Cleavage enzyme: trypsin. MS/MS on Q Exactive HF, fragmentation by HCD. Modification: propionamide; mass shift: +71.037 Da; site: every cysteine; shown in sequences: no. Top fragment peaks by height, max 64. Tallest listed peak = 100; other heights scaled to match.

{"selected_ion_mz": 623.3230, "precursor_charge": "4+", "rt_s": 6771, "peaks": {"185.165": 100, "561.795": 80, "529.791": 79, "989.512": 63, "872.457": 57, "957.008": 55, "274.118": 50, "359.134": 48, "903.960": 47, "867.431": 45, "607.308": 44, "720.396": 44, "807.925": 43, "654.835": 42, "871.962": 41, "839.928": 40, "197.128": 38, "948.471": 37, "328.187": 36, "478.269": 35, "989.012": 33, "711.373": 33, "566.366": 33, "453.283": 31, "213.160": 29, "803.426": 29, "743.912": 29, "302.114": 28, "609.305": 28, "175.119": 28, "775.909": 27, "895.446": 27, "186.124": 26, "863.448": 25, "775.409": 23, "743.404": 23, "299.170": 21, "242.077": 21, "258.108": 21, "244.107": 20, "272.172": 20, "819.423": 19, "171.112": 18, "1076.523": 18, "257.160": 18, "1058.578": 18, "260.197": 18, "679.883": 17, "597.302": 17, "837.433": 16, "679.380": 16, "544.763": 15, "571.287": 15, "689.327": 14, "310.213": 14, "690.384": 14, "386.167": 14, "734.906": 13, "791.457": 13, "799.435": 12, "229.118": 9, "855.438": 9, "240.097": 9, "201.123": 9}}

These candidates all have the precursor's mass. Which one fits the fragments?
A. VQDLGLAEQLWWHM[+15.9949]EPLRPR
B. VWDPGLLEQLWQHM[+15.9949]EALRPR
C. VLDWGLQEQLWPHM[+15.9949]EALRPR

Option C: VLDWGLQEQLWPHM[+15.9949]EALRPR. Count the b and y ions that match: 3 for A, 3 for B and 12 for C.

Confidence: high, 90%
Alternative assignments: VLDWGLQEQLWP[+15.9949]HMEALRPR, very low, 10%
Marked peaks for the leading candidate: 185.165 is a2; 561.795 is y9(2+); 989.512 is y16(2+) isotope; 872.457 is y14-64(2+) isotope; 957.008 is y16-64(2+); 359.134 is int. DWG; 903.960 is y14(2+); 807.925 is y13-64(2+); 654.835 is y10(2+); 871.962 is y14-64(2+); 839.928 is y13(2+); 328.187 is b3; 989.012 is y16(2+); 711.373 is y11(2+); 213.160 is b2; 743.912 is y12-64(2+) isotope; 175.119 is y1; 775.909 is y12(2+) isotope; 895.446 is y14-17(2+); 775.409 is y12(2+); 743.404 is y12-64(2+); 299.170 is int. GLQ; 272.172 is y2; 679.883 is y11-64(2+) isotope; 679.380 is y11-64(2+); 571.287 is b5; 386.167 is int. QEQ